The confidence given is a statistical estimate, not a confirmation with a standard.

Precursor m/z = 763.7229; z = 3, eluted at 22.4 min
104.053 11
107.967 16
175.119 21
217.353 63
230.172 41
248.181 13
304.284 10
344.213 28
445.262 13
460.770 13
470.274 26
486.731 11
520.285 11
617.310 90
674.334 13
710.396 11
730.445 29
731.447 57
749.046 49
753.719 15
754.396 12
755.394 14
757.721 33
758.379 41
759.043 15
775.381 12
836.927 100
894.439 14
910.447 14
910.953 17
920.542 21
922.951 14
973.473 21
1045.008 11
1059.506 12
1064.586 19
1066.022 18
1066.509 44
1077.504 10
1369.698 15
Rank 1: [+229.1629]-NTGN[+0.9840]GTQSSMGSPLTRPTPR (confidence 0.90)
Modified residues: a TMT 6/10/11-plex tag on the N-terminus and deamidation on N4
Calculated monoisotopic mass: 2288.1382 Da
Error: +3.8 ppm
Bond coverage: 9 of 19
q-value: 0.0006
Organism: Rattus norvegicus
Neutral mass: 2288.147 Da
Order not fixed by the main ion series: Q7-S9, M10-R16, P17-P19
Interpreted peaks:
104.053 11 imm M
107.967 16 ?
175.119 21 y1
217.353 63 ?
230.172 41 whole tag
248.181 13 ?
304.284 10 ?
344.213 28 b1
445.262 13 b2
460.770 13 y8-17^2+
470.274 26 y4
486.731 11 ?
520.285 11 ?
617.310 90 b4
674.334 13 b5
710.396 11 y6-17
730.445 29 ?
731.447 57 ?
749.046 49 ?
753.719 15 ?
754.396 12 ?
755.394 14 ?
757.721 33 precursor-18^3+
758.379 41 ?
759.043 15 ?
775.381 12 b6
836.927 100 y16^2+
894.439 14 y17^2+
910.447 14 b16^2+
910.953 17 b16^2+ isotope
920.542 21 y8-17
922.951 14 y18^2+
973.473 21 y19^2+
1045.008 11 ?
1059.506 12 ?
1064.586 19 y10-17
1066.022 18 ?
1066.509 44 ?
1077.504 10 b9
1369.698 15 y13-17

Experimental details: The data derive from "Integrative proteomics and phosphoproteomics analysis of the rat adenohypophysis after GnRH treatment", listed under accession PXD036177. The sample was obtained from Rattus norvegicus. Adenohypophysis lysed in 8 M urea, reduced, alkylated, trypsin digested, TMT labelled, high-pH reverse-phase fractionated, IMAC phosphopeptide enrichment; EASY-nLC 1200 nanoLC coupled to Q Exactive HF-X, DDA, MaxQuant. Sample conditions: material: adenohypophysis; multiplexed conditions: negative control and GnRH (gonadorelin) treated. Peptides were produced with trypsin as the protease. Precursor fragmentation: HCD.